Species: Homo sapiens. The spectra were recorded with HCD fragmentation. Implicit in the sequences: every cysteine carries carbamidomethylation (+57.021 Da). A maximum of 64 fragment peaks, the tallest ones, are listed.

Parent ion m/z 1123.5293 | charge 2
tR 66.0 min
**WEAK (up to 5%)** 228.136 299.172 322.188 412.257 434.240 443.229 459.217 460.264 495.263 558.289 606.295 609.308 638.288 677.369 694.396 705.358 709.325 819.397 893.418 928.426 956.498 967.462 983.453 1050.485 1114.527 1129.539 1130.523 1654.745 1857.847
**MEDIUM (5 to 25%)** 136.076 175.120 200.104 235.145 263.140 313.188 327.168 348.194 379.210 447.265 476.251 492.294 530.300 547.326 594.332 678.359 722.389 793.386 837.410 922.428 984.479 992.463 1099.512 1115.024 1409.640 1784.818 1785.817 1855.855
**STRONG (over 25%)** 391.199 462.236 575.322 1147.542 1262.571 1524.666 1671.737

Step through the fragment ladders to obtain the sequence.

Precursor m/z 1123.5293 at 2+ works out to 2245.044 Da neutral mass.

y ions read from the C-terminal end; the starting point is water plus a proton (19.018):
y1 175.120: +156.102 = R
y2 322.188: +147.068 = F
y3 379.210: +57.022 = G
y4 492.294: +113.084 = L/I
y? 678.359: +186.065 = a mass that would fit W, or A + D, or E + G
y? 793.386: +115.027 = D
y? 922.428: +129.042 = E
y? 1050.485: +128.057 = Q
y? 1147.542: +97.057 = P
y? 1262.571: +115.029 = D
y? 1409.640: +147.069 = F
y? 1524.666: +115.026 = D
y? 1671.737: +147.071 = F
y? 1784.818: +113.081 = L/I
y? 1855.855: +71.037 = A
Gap from the last y ion to MH+: 390.20 = an unresolved gap

From the N-terminus, the b series, with one proton (1.007) as its origin:
b2 263.140: +262.133 = a mass that would fit V + Y
b3 391.199: +128.059 = Q
b4 462.236: +71.037 = A
b5 575.322: +113.086 = L/I
b6 722.389: +147.067 = F
b7 837.410: +115.021 = D
b8 984.479: +147.069 = F
b9 1099.512: +115.033 = D

The steps fix [262.133]QALFDFDPQED[186.065]LGFR, where a mass stands for residues that they leave open. Read L as L or I.

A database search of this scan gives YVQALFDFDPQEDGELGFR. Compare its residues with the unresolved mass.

- YV: calculated 262.132, observed 262.133
- GE: calculated 186.064, observed 186.065
Total: 2245.033 Da calculated, 2245.044 Da from the precursor.

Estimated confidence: 99%
Peak identities:
mz,ion
136.076,Y immonium
175.120,y1
200.104,internal-QA
228.136,internal-VQ
235.145,a2
263.140,b2
299.172,internal-VQA
313.188,internal-QAL
322.188,y2
379.210,y3
391.199,b3
412.257,internal-VQAL
434.240,a4
462.236,b4
492.294,y4
547.326,a5
558.289,b5-17
575.322,b5
678.359,y6
694.396,a6
705.358,b6-17
722.389,b6
793.386,y7
837.410,b7
922.428,y8
928.426,y16^2+
967.462,b8-17
983.453,y17-18^2+
984.479,b8
992.463,y17^2+
1050.485,y9
1099.512,b9
1114.527,precursor-18^2+
1115.024,precursor-17^2+
1129.539,y10-18
1130.523,y10-17
1147.542,y10
1262.571,y11
1409.640,y12
1524.666,y13
1671.737,y14
1784.818,y15
1785.817,y15 13C
1855.855,y16